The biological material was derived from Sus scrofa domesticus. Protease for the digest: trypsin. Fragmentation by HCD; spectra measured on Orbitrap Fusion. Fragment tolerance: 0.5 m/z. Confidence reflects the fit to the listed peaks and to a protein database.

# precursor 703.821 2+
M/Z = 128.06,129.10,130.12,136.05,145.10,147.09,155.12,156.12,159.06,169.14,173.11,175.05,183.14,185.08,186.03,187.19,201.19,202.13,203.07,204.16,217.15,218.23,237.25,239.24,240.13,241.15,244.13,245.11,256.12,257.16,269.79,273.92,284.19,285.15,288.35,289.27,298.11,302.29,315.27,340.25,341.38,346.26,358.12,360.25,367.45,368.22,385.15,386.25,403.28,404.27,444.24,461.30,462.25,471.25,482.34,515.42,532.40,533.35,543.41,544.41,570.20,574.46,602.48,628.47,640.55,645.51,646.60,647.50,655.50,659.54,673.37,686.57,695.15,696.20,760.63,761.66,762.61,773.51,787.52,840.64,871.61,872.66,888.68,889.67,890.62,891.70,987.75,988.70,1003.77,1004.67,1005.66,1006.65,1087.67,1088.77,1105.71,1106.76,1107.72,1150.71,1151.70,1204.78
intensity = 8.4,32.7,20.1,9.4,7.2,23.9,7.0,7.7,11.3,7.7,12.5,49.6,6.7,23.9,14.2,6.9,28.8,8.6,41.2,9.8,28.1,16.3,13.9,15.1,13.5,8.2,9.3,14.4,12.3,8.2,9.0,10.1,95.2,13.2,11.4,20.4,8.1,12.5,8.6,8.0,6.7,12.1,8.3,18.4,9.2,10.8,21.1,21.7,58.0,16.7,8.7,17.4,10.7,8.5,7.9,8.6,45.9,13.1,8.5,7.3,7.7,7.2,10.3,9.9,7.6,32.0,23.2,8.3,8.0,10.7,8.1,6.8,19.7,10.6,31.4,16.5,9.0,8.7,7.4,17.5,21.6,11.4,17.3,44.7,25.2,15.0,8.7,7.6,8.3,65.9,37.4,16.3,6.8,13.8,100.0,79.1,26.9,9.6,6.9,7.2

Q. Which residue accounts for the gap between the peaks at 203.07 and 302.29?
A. The peaks are 99.22 apart, matching valine (V) with residue mass 99.07.

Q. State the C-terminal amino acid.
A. The residue is lysine (K).

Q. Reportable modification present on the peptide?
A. No reportable modification.

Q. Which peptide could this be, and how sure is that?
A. DSVTDEDIENAAK
Confidence: near certain

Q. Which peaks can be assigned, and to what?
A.
mz,ion
147.09,y1
289.27,y3
532.40,y5
645.51,y6
760.63,y7
889.67,y8
1004.67,y9
1105.71,y10
1204.78,y11
203.07,b2
302.29,b3
129.10,y1-H2O
515.42,y5-NH3
628.47,y6-NH3
1087.67,y10-H2O
185.08,b2-H2O
284.19,b3-H2O
175.05,a2
385.15,b4-H2O or y4-H2O
403.28,y4 or b4
695.15,precursor-H2O^2
533.35,y5+i
761.66,y7+i
890.62,y8+i
1005.66,y9+i
1106.76,y10+i

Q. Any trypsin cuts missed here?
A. No site was missed.

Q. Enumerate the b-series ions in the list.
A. b2 and b3.